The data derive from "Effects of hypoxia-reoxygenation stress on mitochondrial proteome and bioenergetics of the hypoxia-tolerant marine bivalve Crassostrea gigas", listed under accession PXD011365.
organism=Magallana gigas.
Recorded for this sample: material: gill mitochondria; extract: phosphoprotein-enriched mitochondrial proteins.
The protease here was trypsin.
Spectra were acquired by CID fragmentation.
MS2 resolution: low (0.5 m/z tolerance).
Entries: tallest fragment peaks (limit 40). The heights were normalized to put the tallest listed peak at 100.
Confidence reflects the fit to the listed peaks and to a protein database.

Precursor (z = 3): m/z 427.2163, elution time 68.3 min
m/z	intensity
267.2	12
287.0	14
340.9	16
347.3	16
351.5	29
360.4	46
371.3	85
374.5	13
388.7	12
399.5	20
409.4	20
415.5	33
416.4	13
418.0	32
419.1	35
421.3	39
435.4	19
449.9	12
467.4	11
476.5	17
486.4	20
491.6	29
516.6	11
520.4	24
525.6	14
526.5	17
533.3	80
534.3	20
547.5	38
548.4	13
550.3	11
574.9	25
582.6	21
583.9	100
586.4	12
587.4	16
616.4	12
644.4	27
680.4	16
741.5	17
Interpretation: IDHFSFGETVK (99%)
Calculated monoisotopic mass: 1278.6245 Da
Precursor error: +2.0 ppm
Share of listed intensity explained: 35%
Bonds covered: 6 of 10
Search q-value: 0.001
Protein's organism: Magallana gigas
Measured neutral mass: 1278.627 Da
Marked peaks: y3+ +TVK at 347.3, y4+ +E at 476.5, y5+ +G at 533.3, y5++ at 267.2, y6+ +F at 680.4, y6++ at 340.9, y9++ +HFS at 526.5, y10++ +D at 583.9, b6++ at 374.5, b8++ +GE at 467.4, p-H2O+++ at 421.3, y5+ 13C at 534.3